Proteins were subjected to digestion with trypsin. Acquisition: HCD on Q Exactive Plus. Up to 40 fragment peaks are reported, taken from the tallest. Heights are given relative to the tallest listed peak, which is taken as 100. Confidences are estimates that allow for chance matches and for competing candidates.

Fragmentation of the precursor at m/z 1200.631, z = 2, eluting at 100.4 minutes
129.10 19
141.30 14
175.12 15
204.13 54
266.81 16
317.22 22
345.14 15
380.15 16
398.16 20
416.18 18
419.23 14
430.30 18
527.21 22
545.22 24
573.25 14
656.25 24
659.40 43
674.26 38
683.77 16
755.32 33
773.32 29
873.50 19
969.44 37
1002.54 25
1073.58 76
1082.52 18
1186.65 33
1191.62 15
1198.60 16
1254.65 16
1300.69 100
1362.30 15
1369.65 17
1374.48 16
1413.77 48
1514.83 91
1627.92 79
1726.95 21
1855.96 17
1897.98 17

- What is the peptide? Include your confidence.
  EAGSAEEVLTLNIAEDVTQLIGK
Match confidence: 0.99

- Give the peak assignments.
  {"y12": 1300.69, "y14": 1514.83, "y15": 1627.92, "y10": 1073.58, "y2": 204.13, "y13": 1413.77, "y6": 659.40, "b7": 674.26, "b10-H2O": 969.44, "b8-H2O": 755.32, "y11": 1186.65, "b8": 773.32, "y9": 1002.54, "b7-H2O": 656.25, "b6": 545.22, "y3": 317.22, "b6-H2O": 527.21, "y16": 1726.95, "b5-H2O": 398.16, "y8": 873.50, "y1-H2O": 129.10, "y4": 430.30, "b5": 416.18, "b11-H2O": 1082.52, "b4": 345.14, "prec-H2O^2": 1191.62}

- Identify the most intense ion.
  You are looking at y12 at m/z 1300.69, which corresponds to the last 12 residues (NIAEDVTQLIGK), charge 1+.

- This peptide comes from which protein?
  Cysteine synthase (AXG93_4510s1100, A0A176WGR1), residues 175 to 197.

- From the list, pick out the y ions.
  y2, y3, y4, y6, y8, y9, y10, y11, y12, y13, y14, y15 and y16.